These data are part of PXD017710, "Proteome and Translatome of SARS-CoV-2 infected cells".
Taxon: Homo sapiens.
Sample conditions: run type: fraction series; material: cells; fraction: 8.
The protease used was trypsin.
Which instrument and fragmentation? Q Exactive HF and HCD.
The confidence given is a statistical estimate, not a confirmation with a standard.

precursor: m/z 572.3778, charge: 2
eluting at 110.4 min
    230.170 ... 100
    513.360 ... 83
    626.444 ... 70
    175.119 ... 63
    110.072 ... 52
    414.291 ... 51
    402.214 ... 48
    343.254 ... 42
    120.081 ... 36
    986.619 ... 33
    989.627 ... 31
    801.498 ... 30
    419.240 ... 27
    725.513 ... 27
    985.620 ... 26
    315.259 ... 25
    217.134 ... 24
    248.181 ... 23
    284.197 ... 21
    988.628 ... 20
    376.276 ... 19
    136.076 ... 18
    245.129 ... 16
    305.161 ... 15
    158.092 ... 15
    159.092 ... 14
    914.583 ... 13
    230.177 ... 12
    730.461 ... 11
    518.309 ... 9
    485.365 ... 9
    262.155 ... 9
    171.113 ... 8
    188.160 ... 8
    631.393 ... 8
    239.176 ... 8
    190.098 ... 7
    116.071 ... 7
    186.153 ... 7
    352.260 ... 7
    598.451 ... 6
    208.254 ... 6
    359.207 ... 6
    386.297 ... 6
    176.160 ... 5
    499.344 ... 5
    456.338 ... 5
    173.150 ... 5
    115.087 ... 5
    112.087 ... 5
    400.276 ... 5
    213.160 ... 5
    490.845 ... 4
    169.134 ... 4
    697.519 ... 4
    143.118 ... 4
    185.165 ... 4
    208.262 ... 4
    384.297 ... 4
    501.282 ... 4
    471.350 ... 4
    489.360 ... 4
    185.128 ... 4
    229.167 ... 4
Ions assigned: 175.119 (y1 +R), 419.240 (y3 +PF), 518.309 (y4 +V), 631.393 (y5 +L), 730.461 (y6 +V), 801.498 (y7 +A), 343.254 (b1 +(tmt)-L), 414.291 (b2 +A), 513.360 (b3 +V), 626.444 (b4 +L), 725.513 (b5 +V), 158.092 (y1-NH3), 305.161 (y2-NH3), 402.214 (y3-NH3), 501.282 (y4-NH3), 315.259 (a1), 386.297 (a2), 485.365 (a3), 598.451 (a4), 697.519 (a5), 143.118 (int. AV-CO), 171.113 (int. AV), 185.165 (int. VL-CO), 213.160 (int. VL), 217.134 (int. PF-CO), 245.129 (int. PF), 284.197 (int. AVL), 112.087 (imm(R-NH3)), 120.081 (imm(F)), 230.170 (intact tag)
Plausible peptides:
1. (tmt)-LAVLVPFR, probability 99%
Modifications: a TMT 6/10/11-plex tag on the N-terminus; Formula: C53[13C]4H95N12[15N]O11; Calculated mass: 1142.7379 Da; Precursor mass error: +2.8 ppm; Share of listed intensity explained: 67%; Bond coverage: 6 of 7; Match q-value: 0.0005; Species: Homo sapiens